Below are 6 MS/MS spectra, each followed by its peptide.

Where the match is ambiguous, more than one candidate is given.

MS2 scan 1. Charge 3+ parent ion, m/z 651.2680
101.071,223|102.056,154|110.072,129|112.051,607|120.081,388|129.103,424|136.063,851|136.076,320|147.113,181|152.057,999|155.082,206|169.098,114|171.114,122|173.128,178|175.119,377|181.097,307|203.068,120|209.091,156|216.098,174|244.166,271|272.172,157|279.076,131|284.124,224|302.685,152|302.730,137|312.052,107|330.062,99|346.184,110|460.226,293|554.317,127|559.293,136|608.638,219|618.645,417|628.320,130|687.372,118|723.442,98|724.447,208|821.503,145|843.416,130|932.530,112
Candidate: DSVFSQSMESQS(ph)VNGGGR
Estimated confidence: probable
Also possible: DSVFSQSMES(ph)QSVNGGGR - unlikely
Same sequence; the site is what is uncertain.
Mass error: +2.2 ppm
Measured neutral mass: 1950.782 Da
Annotated peaks, taking the likeliest candidate: 120.081 [imm F] | 175.119 [y1] | 460.226 [y5] | 284.124 [b3-18] | 101.071 [imm Q] | 102.056 [imm E] | 559.293 [y6] | 843.416 [y9-98] | 628.320 [y7-98] | 203.068 [b2] | 346.184 [y4]

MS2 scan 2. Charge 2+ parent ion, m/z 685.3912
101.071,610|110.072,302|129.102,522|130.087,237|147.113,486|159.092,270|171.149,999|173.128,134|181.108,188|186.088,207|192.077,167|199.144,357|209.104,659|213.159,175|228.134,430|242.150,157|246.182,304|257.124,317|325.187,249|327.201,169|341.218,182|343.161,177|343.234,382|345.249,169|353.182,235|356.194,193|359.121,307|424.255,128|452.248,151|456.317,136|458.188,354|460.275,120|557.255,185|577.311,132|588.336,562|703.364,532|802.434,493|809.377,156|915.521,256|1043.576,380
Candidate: VVQGALVDGADVVK
Estimated confidence: confident
Mass error: +4.8 ppm
Measured neutral mass: 1368.768 Da
Annotated peaks: 171.149 [a2] | 101.071 [imm Q] | 588.336 [y6] | 703.364 [y7] | 129.102 [y1-18] | 802.434 [y8] | 147.113 [y1] | 228.134 [int(VQ)] | 1043.576 [y11] | 199.144 [b2] | 257.124 [int(QGA)] | 359.121 [int(DGAD)] | 246.182 [y2] | 915.521 [y9] | 130.087 [y1-17] | 186.088 [int(QG)] | 356.194 [int(VQGA)] | 341.218 [int(GALV)] | 343.161 [int(VDGA)] | 213.159 [int(LV)] | 327.201 [b3] | 345.249 [y3] | 242.150 [int(GAL)] | 577.311 [y12-18^2] | 460.275 [y4]

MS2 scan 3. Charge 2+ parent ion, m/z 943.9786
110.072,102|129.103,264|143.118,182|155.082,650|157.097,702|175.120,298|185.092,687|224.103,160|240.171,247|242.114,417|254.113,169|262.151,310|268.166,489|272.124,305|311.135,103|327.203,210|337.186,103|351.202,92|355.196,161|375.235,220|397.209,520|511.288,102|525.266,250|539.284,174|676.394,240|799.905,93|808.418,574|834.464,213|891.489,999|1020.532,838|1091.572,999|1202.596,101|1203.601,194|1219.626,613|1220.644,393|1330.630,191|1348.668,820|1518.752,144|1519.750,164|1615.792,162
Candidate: SPSPGIEQAEGSASTLLSR
Estimated confidence: confident
Mass error: +2.4 ppm
Measured neutral mass: 1885.943 Da
Annotated peaks: 891.489 [y9] | 1091.572 [y11] | 1020.532 [y10] | 1348.668 [y13] | 157.097 [a2] | 185.092 [b2] | 155.082 [int(PG)] | 1219.626 [y12] | 808.418 [y16^2] | 397.209 [int(PGIE)] | 268.166 [int(PGI)] | 242.114 [int(SPG)] | 262.151 [y2] | 272.124 [b3] | 175.120 [y1] | 525.266 [int(PGIEQ)] | 676.394 [y6] | 375.235 [y3] | 834.464 [y8] | 539.284 [b6] | 254.113 [b3-18] | 355.196 [int(SPGI)] | 224.103 [int(SPG-18)] | 511.288 [a6] | 1202.596 [y12-17] | 799.905 [y16-17^2]

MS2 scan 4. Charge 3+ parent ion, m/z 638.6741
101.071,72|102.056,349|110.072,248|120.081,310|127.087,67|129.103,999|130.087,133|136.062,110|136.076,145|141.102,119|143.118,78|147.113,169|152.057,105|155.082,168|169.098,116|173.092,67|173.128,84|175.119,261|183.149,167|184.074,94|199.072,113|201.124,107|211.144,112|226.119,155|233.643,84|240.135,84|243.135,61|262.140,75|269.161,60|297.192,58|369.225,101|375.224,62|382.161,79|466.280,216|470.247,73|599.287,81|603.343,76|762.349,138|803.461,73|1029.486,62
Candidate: LKPIEADAGSESIEVLDK
Estimated confidence: probable
Mass error: +0.6 ppm
Measured neutral mass: 1913.000 Da
Annotated peaks: 129.103 [y1-18] | 102.056 [imm E] | 147.113 [y1] | 130.087 [y1-17] | 262.140 [y2] | 375.224 [y3]

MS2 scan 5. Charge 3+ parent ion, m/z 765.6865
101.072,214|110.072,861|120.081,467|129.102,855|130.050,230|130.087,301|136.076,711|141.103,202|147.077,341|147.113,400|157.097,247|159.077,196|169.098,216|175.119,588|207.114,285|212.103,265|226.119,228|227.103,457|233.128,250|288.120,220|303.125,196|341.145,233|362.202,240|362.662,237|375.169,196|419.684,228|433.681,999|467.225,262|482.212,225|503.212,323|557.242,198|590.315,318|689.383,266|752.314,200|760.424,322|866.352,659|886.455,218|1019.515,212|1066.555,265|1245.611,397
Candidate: HSDHAGFNPSPEMQAVLDSQK
Estimated confidence: confident
Mass error: -0.4 ppm
Measured neutral mass: 2294.038 Da
Annotated peaks: 433.681 [b8^2] | 110.072 [imm H] | 129.102 [y1-18] | 866.352 [b8] | 120.081 [imm F] | 227.103 [int(PE)] | 147.113 [y1] | 1245.611 [y11] | 760.424 [y7] | 590.315 [y5] | 130.087 [y1-17] | 689.383 [y6] | 212.103 [int(NP)] | 362.202 [y3] | 482.212 [b9^2] | 101.072 [imm Q] | 1019.515 [y9] | 752.314 [b7] | 557.242 [int(PEMQA)] | 303.125 [b6^2]

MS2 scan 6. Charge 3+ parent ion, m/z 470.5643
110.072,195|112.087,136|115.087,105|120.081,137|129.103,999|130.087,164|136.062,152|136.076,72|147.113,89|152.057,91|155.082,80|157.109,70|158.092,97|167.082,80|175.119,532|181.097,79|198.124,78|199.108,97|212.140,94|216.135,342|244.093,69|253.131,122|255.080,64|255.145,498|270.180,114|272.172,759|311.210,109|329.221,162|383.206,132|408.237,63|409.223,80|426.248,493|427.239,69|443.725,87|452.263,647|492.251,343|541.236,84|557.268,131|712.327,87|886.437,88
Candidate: SKIPGGSKTDS(ph)PR
Estimated confidence: probable
Also possible: SKIPGGSKT(ph)DSPR - unlikely
Same sequence; the site is what is uncertain.
Mass error: -0.1 ppm
Measured neutral mass: 1408.671 Da
Annotated peaks, taking the likeliest candidate: 272.172 [y2] | 175.119 [y1] | 255.145 [y2-17] | 492.251 [y10-98^2] | 216.135 [b2] | 329.221 [b3] | 112.087 [imm R-17] | 557.268 [y5-98] | 311.210 [b3-18] | 199.108 [b2-17] | 158.092 [y1-17] | 886.437 [y9-98] | 443.725 [y9-98^2] | 541.236 [y10^2] | 155.082 [int(PG)] | 198.124 [b2-18] | 157.109 [y1-18]

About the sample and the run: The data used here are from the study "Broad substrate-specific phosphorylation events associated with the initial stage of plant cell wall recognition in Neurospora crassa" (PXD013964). The material is from Neurospora crassa. Cleaved with trypsin. Measured on Q Exactive.